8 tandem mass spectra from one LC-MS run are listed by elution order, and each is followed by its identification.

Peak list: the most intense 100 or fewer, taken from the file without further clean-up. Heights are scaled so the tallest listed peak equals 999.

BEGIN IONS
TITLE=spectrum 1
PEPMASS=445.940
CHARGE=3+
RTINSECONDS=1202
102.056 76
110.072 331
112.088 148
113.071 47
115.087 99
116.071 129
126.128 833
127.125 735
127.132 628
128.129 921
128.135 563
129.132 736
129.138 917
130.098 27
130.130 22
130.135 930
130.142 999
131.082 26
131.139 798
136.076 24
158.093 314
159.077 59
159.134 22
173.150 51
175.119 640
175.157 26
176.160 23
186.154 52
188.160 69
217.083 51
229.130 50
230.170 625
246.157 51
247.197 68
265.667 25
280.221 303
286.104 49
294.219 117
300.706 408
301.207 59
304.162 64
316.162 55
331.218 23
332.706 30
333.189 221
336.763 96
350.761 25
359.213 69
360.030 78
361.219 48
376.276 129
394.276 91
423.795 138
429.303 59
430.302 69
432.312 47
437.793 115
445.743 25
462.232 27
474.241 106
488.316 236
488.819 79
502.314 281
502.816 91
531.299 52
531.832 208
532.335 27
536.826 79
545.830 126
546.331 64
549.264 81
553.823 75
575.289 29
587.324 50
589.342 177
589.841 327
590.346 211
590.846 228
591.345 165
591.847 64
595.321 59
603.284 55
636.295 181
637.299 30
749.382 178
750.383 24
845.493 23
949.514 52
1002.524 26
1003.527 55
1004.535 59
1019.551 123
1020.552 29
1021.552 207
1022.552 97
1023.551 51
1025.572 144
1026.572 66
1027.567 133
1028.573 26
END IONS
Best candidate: [+229.1629]-K[+229.1629]ISSESAR
Reliability: almost certain
Alternative assignments: none in contention
PTMs: a TMT 6/10/11-plex tag on the N-terminus and a TMT 6/10/11-plex tag on K1 | Source protein: Mitogen-activated protein kinase 14 (Mapk14, P47811) | Neutral mass: 1334.798 Da
Marked peaks: 102.06 -> E immonium | 112.09 -> R-NH3 immonium | 126.13 -> tag reporter | 127.13 -> tag reporter | 127.13 -> tag reporter | 128.13 -> tag reporter | 128.14 -> tag reporter | 129.13 -> tag reporter | 129.14 -> tag reporter | 130.13 -> tag reporter | 130.14 -> tag reporter | 130.14 -> tag reporter | 131.14 -> tag reporter | 158.09 -> y1-NH3+ | 175.12 -> y1+ | 229.13 -> y2-NH3+ | 230.17 -> cleaved tag | 246.16 -> y2+ | 294.22 -> b1++ | 316.16 -> y3-NH3+ | 333.19 -> y3+ | 350.76 -> b2++ | 394.28 -> b3++ | 437.79 -> b4++ | 462.23 -> y4+ | 502.31 -> b5++ | 502.82 -> b5++ isotope | 536.83 -> b6-H2O++ | 545.83 -> b6++ | 546.33 -> b6++ isotope | 549.26 -> y5+ | 636.30 -> y6+ | 637.30 -> y6+ isotope | 749.38 -> y7+ | 750.38 -> y7+ isotope

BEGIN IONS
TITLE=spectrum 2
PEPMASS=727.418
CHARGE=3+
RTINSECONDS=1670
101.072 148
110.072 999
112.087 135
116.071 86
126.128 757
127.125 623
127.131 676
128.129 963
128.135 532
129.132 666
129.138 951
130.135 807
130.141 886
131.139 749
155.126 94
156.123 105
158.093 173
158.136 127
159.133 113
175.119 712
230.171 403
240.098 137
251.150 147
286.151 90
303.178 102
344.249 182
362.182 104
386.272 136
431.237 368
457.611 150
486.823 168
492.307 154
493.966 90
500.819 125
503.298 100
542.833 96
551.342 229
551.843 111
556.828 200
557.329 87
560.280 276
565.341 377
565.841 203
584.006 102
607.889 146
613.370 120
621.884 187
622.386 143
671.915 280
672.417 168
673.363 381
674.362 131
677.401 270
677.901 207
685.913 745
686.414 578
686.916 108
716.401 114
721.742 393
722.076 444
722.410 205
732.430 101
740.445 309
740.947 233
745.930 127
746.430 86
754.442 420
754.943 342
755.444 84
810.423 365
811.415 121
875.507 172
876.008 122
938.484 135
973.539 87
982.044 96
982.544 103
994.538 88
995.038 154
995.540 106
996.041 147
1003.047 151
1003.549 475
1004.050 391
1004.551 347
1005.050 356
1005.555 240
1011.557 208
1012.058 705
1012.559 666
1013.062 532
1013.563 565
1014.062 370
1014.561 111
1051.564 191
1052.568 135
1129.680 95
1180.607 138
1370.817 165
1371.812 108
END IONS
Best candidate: [+229.1629]-RK[+229.1629]QEELQHLEQQR
Reliability: almost certain
Alternative assignments: none in contention
PTMs: a TMT 6/10/11-plex tag on the N-terminus and a TMT 6/10/11-plex tag on K2 | Source protein: Plectin (Plec, Q9QXS1) | Neutral mass: 2179.232 Da
Marked peaks: 101.07 -> Q immonium | 110.07 -> H immonium | 112.09 -> R-NH3 immonium | 126.13 -> tag reporter | 127.13 -> tag reporter | 127.13 -> tag reporter | 128.13 -> tag reporter | 128.14 -> tag reporter | 129.13 -> tag reporter | 129.14 -> tag reporter | 130.14 -> tag reporter | 130.14 -> tag reporter | 131.14 -> tag reporter | 158.09 -> y1-NH3+ | 175.12 -> y1+ | 230.17 -> cleaved tag | 251.15 -> internal HL | 286.15 -> y2-NH3+ | 303.18 -> y2+ | 386.27 -> b1+ | 431.24 -> y3+ | 492.31 -> b4-NH3++ | 500.82 -> b4++ | 556.83 -> b5-NH3++ | 557.33 -> b5-NH3++ isotope | 560.28 -> y4+ | 565.34 -> b5++ | 565.84 -> b5++ isotope | 613.37 -> b6-NH3++ | 621.88 -> b6++ | 622.39 -> b6++ isotope | 673.36 -> y5+ | 674.36 -> y5+ isotope | 677.40 -> b7-NH3++ | 677.90 -> b7-NH3++ isotope | 685.91 -> b7++ | 686.41 -> b7++ isotope | 686.92 -> b7++ 2nd isotope | 721.74 -> parent-NH3+++ | 722.08 -> parent-NH3+++ isotope | 722.41 -> parent-NH3+++ 2nd isotope | 745.93 -> b8-NH3++ | 746.43 -> b8-NH3++ isotope | 754.44 -> b8++ | 754.94 -> b8++ isotope | 755.44 -> b8++ 2nd isotope | 810.42 -> y6+ | 875.51 -> b10++ | 876.01 -> b10++ isotope | 938.48 -> y7+ | 1051.56 -> y8+ | 1052.57 -> y8+ isotope | 1129.68 -> b5+ | 1180.61 -> y9+ | 1370.82 -> b7+ | 1371.81 -> b7+ isotope

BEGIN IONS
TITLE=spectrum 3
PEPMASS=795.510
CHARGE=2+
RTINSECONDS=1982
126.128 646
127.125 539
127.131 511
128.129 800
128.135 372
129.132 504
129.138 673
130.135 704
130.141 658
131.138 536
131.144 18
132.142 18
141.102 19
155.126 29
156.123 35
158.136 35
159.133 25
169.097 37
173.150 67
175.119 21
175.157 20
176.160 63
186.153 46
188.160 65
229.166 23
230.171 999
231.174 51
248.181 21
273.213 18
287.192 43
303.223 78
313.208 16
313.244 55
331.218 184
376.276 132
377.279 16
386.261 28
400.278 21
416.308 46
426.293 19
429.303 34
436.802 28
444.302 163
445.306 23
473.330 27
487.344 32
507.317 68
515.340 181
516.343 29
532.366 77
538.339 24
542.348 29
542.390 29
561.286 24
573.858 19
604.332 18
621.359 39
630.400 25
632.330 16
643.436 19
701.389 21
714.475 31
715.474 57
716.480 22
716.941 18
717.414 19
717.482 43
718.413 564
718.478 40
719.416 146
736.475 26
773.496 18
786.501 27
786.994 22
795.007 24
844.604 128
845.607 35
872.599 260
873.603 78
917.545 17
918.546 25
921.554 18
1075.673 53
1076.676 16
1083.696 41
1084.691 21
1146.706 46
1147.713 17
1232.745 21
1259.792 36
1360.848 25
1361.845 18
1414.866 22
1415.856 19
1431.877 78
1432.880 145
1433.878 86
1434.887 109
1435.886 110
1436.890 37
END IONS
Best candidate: [+229.1629]-TLAK[+229.1629]PNMK[+229.1629]
Reliability: almost certain
Alternative assignments: none in contention
PTMs: a TMT 6/10/11-plex tag on the N-terminus, a TMT 6/10/11-plex tag on K4 and a TMT 6/10/11-plex tag on K8 | Source protein: Trifunctional enzyme subunit beta, mitochondrial (Hadhb, Q99JY0) | Neutral mass: 1589.005 Da
Marked peaks: 126.13 -> tag reporter | 127.13 -> tag reporter | 127.13 -> tag reporter | 128.13 -> tag reporter | 128.14 -> tag reporter | 129.13 -> tag reporter | 129.14 -> tag reporter | 130.14 -> tag reporter | 130.14 -> tag reporter | 131.14 -> tag reporter | 131.14 -> tag reporter | 132.14 -> tag reporter isotope | 230.17 -> cleaved tag | 231.17 -> cleaved tag isotope | 303.22 -> a1+ | 331.22 -> b1+ | 376.28 -> y1+ | 377.28 -> y1+ isotope | 416.31 -> a2+ | 426.29 -> b2-H2O+ | 429.30 -> internal AK[+229.1629] | 436.80 -> b4++ | 444.30 -> b2+ | 445.31 -> b2+ isotope | 487.34 -> a3+ | 507.32 -> y2+ | 515.34 -> b3+ | 516.34 -> b3+ isotope | 538.34 -> y5++ | 542.35 -> b6++ | 542.39 -> internal LAK[+229.1629] | 573.86 -> y6++ | 604.33 -> y3-NH3+ | 621.36 -> y3+ | 630.40 -> y7++ | 701.39 -> y4-NH3+ | 718.41 -> y4+ | 719.42 -> y4+ isotope | 786.50 -> parent-H2O++ | 844.60 -> a4+ | 845.61 -> a4+ isotope | 872.60 -> b4+ | 873.60 -> b4+ isotope | 1075.67 -> y5+ | 1076.68 -> y5+ isotope | 1083.70 -> b6+ | 1084.69 -> b6+ isotope | 1146.71 -> y6+ | 1147.71 -> y6+ isotope | 1259.79 -> y7+

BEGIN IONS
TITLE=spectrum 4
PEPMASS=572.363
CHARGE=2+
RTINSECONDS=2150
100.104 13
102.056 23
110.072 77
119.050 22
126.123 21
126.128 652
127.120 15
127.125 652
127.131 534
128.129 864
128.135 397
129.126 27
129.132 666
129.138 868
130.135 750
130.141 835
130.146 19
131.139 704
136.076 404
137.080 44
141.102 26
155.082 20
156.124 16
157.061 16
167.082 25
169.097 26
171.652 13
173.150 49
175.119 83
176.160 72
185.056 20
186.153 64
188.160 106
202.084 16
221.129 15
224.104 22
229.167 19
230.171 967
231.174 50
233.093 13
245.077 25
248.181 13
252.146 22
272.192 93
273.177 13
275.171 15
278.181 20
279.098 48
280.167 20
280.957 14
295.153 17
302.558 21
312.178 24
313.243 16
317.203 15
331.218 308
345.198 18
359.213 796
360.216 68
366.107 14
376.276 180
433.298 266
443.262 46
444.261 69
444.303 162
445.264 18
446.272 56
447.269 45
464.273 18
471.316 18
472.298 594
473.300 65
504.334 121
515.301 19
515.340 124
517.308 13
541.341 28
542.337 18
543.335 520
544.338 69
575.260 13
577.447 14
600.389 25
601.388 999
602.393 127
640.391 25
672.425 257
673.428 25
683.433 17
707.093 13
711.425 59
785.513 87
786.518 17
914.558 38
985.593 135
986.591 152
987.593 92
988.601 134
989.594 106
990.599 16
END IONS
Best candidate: [+229.1629]-ELAPAGK[+229.1629]
Reliability: almost certain
Alternative assignments: none in contention
PTMs: a TMT 6/10/11-plex tag on the N-terminus and a TMT 6/10/11-plex tag on K7 | Source protein: AFG1-like ATPase (Afg1l, Q3V384) | Neutral mass: 1142.711 Da
Marked peaks: 102.06 -> E immonium | 126.12 -> tag reporter | 126.13 -> tag reporter | 127.12 -> tag reporter | 127.13 -> tag reporter | 127.13 -> tag reporter | 128.13 -> tag reporter | 128.14 -> tag reporter | 129.13 -> tag reporter | 129.13 -> tag reporter | 129.14 -> tag reporter | 130.14 -> tag reporter | 130.14 -> tag reporter | 130.15 -> tag reporter | 131.14 -> tag reporter | 141.10 -> internal AP-CO | 169.10 -> internal AP | 230.17 -> cleaved tag | 231.17 -> cleaved tag isotope | 331.22 -> a1+ | 359.21 -> b1+ | 360.22 -> b1+ isotope | 376.28 -> y1+ | 433.30 -> y2+ | 444.30 -> a2+ | 472.30 -> b2+ | 473.30 -> b2+ isotope | 504.33 -> y3+ | 515.34 -> a3+ | 543.34 -> b3+ | 544.34 -> b3+ isotope | 601.39 -> y4+ | 602.39 -> y4+ isotope | 640.39 -> b4+ | 672.43 -> y5+ | 673.43 -> y5+ isotope | 683.43 -> a5+ | 711.43 -> b5+ | 785.51 -> y6+ | 786.52 -> y6+ isotope

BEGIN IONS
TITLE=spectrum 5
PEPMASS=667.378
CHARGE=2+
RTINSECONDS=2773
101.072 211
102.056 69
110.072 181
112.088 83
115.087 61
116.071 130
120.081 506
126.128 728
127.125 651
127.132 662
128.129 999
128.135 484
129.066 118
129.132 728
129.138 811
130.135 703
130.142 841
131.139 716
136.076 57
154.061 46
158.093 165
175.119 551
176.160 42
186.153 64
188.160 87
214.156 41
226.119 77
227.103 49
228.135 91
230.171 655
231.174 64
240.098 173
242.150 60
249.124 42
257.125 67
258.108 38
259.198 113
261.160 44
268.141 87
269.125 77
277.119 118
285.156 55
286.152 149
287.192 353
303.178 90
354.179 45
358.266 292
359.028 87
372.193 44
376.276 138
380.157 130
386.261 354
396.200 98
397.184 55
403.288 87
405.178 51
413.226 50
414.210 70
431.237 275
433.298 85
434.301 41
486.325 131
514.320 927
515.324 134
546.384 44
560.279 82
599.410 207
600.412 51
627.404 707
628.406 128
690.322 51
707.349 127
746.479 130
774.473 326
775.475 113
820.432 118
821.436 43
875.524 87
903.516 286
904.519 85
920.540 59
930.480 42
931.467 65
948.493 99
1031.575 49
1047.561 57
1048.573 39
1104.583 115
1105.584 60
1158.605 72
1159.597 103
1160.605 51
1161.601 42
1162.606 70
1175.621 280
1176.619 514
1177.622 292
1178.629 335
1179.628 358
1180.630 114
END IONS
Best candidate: [+229.1629]-GVQLFEQQR
Reliability: almost certain
Alternative assignments: none in contention
PTMs: a TMT 6/10/11-plex tag on the N-terminus | Source protein: Synaptopodin 2-like protein (Synpo2l, Q8BWB1) | Neutral mass: 1332.741 Da
Marked peaks: 101.07 -> Q immonium | 102.06 -> E immonium | 112.09 -> R-NH3 immonium | 120.08 -> F immonium | 126.13 -> tag reporter | 127.13 -> tag reporter | 127.13 -> tag reporter | 128.13 -> tag reporter | 128.14 -> tag reporter | 129.13 -> tag reporter | 129.14 -> tag reporter | 130.14 -> tag reporter | 130.14 -> tag reporter | 131.14 -> tag reporter | 158.09 -> y1-NH3+ | 175.12 -> y1+ | 214.16 -> internal QL-CO | 228.14 -> internal VQ | 230.17 -> cleaved tag | 231.17 -> cleaved tag isotope | 240.10 -> internal EQ-H2O | 242.15 -> internal QL | 249.12 -> internal FE-CO | 257.13 -> internal QQ | 258.11 -> internal EQ | 259.20 -> a1+ | 261.16 -> internal LF | 277.12 -> internal FE | 286.15 -> y2-NH3+ | 287.19 -> b1+ | 303.18 -> y2+ | 354.18 -> y5++ | 358.27 -> a2+ | 386.26 -> b2+ | 405.18 -> internal FEQ | 413.23 -> y3-H2O+ | 414.21 -> y3-NH3+ | 431.24 -> y3+ | 486.33 -> a3+ | 514.32 -> b3+ | 515.32 -> b3+ isotope | 560.28 -> y4+ | 599.41 -> a4+ | 600.41 -> a4+ isotope | 627.40 -> b4+ | 628.41 -> b4+ isotope | 690.32 -> y5-NH3+ | 707.35 -> y5+ | 746.48 -> a5+ | 774.47 -> b5+ | 775.48 -> b5+ isotope | 820.43 -> y6+ | 821.44 -> y6+ isotope | 875.52 -> a6+ | 903.52 -> b6+ | 904.52 -> b6+ isotope | 930.48 -> y7-H2O+ | 931.47 -> y7-NH3+ | 948.49 -> y7+ | 1031.58 -> b7+ | 1047.56 -> y8+ | 1048.57 -> y8+ isotope

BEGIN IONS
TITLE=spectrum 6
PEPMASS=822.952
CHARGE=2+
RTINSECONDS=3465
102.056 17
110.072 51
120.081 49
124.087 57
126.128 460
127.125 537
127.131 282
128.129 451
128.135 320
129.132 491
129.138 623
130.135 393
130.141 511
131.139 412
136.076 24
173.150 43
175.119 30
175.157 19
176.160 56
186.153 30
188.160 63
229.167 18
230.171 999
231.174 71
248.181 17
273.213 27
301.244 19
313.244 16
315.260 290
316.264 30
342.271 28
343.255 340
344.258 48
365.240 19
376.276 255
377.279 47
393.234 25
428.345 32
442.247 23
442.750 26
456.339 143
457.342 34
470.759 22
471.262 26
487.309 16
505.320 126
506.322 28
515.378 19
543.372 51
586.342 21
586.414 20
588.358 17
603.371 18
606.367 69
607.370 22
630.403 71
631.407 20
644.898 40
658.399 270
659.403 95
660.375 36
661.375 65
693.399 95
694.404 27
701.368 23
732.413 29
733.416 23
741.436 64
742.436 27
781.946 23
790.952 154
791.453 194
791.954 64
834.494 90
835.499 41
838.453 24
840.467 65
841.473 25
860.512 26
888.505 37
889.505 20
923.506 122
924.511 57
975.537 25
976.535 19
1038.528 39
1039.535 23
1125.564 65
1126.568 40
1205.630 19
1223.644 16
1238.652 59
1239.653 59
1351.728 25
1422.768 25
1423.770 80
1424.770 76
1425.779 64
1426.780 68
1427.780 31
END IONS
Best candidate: [+229.1629]-ILSDM[+15.9949]FSTEK[+229.1629]
Reliability: almost certain
Alternative assignments: none in contention
PTMs: a TMT 6/10/11-plex tag on the N-terminus, oxidation on M5 and a TMT 6/10/11-plex tag on K10 | Source protein: Carboxylesterase 1C (Ces1c, P23953) | Neutral mass: 1643.889 Da
Marked peaks: 102.06 -> E immonium | 120.08 -> F immonium | 126.13 -> tag reporter | 127.13 -> tag reporter | 127.13 -> tag reporter | 128.13 -> tag reporter | 128.14 -> tag reporter | 129.13 -> tag reporter | 129.14 -> tag reporter | 130.14 -> tag reporter | 130.14 -> tag reporter | 131.14 -> tag reporter | 230.17 -> cleaved tag | 231.17 -> cleaved tag isotope | 315.26 -> a1+ | 316.26 -> a1+ isotope | 343.26 -> b1+ | 344.26 -> b1+ isotope | 376.28 -> y1+ | 377.28 -> y1+ isotope | 428.35 -> a2+ | 456.34 -> b2+ | 457.34 -> b2+ isotope | 487.31 -> y2-H2O+ | 505.32 -> y2+ | 506.32 -> y2+ isotope | 515.38 -> a3+ | 543.37 -> b3+ | 588.36 -> y3-H2O+ | 606.37 -> y3+ | 607.37 -> y3+ isotope | 630.40 -> a4+ | 631.41 -> a4+ isotope | 658.40 -> b4+ | 659.40 -> b4+ isotope | 693.40 -> y4+ | 694.40 -> y4+ isotope | 741.44 -> b5-CH4SO+ | 742.44 -> b5-CH4SO+ isotope | 790.95 -> parent-CH4SO++ | 791.45 -> parent-CH4SO++ isotope | 791.95 -> parent-CH4SO++ 2nd isotope | 840.47 -> y5+ | 841.47 -> y5+ isotope | 888.51 -> b6-CH4SO+ | 889.51 -> b6-CH4SO+ isotope | 923.51 -> y6-CH4SO+ | 924.51 -> y6-CH4SO+ isotope | 975.54 -> b7-CH4SO+ | 976.54 -> b7-CH4SO+ isotope | 1038.53 -> y7-CH4SO+ | 1039.54 -> y7-CH4SO+ isotope | 1125.56 -> y8-CH4SO+ | 1126.57 -> y8-CH4SO+ isotope | 1205.63 -> b9-CH4SO+ | 1238.65 -> y9-CH4SO+ | 1239.65 -> y9-CH4SO+ isotope

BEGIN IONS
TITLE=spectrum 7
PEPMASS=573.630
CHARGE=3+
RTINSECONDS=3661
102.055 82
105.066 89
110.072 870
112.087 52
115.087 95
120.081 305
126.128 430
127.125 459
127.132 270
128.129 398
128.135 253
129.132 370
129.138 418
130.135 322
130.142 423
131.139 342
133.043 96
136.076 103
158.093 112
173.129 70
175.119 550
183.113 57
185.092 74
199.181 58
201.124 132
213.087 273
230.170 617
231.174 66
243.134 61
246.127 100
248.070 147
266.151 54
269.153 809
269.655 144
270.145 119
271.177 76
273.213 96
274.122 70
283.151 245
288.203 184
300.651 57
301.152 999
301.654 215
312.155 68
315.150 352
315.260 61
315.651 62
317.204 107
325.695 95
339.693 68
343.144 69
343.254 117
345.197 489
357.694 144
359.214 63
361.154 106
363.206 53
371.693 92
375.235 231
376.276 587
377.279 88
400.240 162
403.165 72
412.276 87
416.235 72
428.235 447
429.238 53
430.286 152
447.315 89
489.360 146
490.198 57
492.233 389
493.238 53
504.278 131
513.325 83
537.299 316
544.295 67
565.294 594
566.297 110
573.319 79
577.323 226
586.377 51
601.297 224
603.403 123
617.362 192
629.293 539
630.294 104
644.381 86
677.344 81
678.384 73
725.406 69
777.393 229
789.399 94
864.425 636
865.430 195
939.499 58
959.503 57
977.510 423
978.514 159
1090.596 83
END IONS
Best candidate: [+229.1629]-DM[+15.9949]HLLSC[+57.0215]LESLR
Reliability: highly likely
Alternative assignments: none in contention
PTMs: a TMT 6/10/11-plex tag on the N-terminus, oxidation on M2 and carbamidomethylation on C7 | Source protein: Protein diaphanous homolog 1 (Diaph1, O08808) | Neutral mass: 1717.868 Da
Marked peaks: 102.06 -> E immonium | 110.07 -> H immonium | 112.09 -> R-NH3 immonium | 126.13 -> tag reporter | 127.13 -> tag reporter | 127.13 -> tag reporter | 128.13 -> tag reporter | 128.14 -> tag reporter | 129.13 -> tag reporter | 129.14 -> tag reporter | 130.14 -> tag reporter | 130.14 -> tag reporter | 131.14 -> tag reporter | 133.04 -> C(cam) immonium | 158.09 -> y1-NH3+ | 175.12 -> y1+ | 230.17 -> cleaved tag | 231.17 -> cleaved tag isotope | 271.18 -> y2-NH3+ | 288.20 -> y2+ | 315.15 -> b3++ | 315.65 -> b3++ isotope | 317.20 -> a1+ | 343.14 -> internal LSC[+57.0215]-H2O | 345.20 -> b1+ | 361.15 -> internal LSC[+57.0215] | 371.69 -> b4++ | 375.24 -> y3+ | 403.17 -> internal C[+57.0215]LE | 428.24 -> b5++ | 490.20 -> internal SC[+57.0215]LE | 492.23 -> b2+ | 493.24 -> b2+ isotope | 504.28 -> y4+ | 565.29 -> b3-CH4SO+ | 566.30 -> b3-CH4SO+ isotope | 601.30 -> a3+ | 617.36 -> y5+ | 629.29 -> b3+ | 630.29 -> b3+ isotope | 777.39 -> y6+ | 864.43 -> y7+ | 865.43 -> y7+ isotope | 959.50 -> y8-H2O+ | 977.51 -> y8+ | 978.51 -> y8+ isotope | 1090.60 -> y9+

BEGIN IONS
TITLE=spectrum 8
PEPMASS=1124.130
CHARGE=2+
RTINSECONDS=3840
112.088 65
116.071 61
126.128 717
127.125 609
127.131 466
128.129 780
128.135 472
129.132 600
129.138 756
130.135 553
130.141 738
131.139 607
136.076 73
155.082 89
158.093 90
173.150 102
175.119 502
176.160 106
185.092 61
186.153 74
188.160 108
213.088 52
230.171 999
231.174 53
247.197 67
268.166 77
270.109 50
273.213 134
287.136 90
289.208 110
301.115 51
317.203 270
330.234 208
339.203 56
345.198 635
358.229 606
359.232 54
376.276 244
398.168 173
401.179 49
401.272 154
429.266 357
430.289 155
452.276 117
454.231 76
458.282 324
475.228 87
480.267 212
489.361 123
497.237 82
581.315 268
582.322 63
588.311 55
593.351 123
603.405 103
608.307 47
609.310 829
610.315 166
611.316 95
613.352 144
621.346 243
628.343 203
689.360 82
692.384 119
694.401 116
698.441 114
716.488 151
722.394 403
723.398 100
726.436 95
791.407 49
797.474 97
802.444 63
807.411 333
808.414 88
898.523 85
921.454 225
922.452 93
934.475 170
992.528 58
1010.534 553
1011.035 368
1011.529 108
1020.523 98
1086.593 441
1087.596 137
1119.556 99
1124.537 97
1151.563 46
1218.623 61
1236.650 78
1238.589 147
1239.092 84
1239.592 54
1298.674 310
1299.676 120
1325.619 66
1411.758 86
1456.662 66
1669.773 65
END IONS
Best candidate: [+229.1629]-QAPSIATIGSTC[+57.0215]DLNLK[+229.1629]
Reliability: almost certain
Alternative assignments: none in contention
PTMs: a TMT 6/10/11-plex tag on the N-terminus, carbamidomethylation on C12 and a TMT 6/10/11-plex tag on K17 | Source protein: Filamin-C (Flnc, Q8VHX6) | Neutral mass: 2246.245 Da
Marked peaks: 126.13 -> tag reporter | 127.13 -> tag reporter | 127.13 -> tag reporter | 128.13 -> tag reporter | 128.14 -> tag reporter | 129.13 -> tag reporter | 129.14 -> tag reporter | 130.14 -> tag reporter | 130.14 -> tag reporter | 131.14 -> tag reporter | 230.17 -> cleaved tag | 231.17 -> cleaved tag isotope | 330.23 -> a1+ | 358.23 -> b1+ | 359.23 -> b1+ isotope | 376.28 -> y1+ | 401.27 -> a2+ | 429.27 -> b2+ | 489.36 -> y2+ | 581.32 -> y8-H2O++ | 603.41 -> y3+ | 613.35 -> b4+ | 698.44 -> a5+ | 716.49 -> y4+ | 726.44 -> b5+ | 797.47 -> b6+ | 898.52 -> b7+ | 1236.65 -> y9+

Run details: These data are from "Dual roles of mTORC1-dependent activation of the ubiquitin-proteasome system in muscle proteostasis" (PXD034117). Source species: Mus musculus. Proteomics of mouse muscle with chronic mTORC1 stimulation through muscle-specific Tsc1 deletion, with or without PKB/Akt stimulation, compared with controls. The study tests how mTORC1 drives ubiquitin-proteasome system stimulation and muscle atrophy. Digestion: trypsin. The mass spectrometer used for acquisition was Q Exactive HF.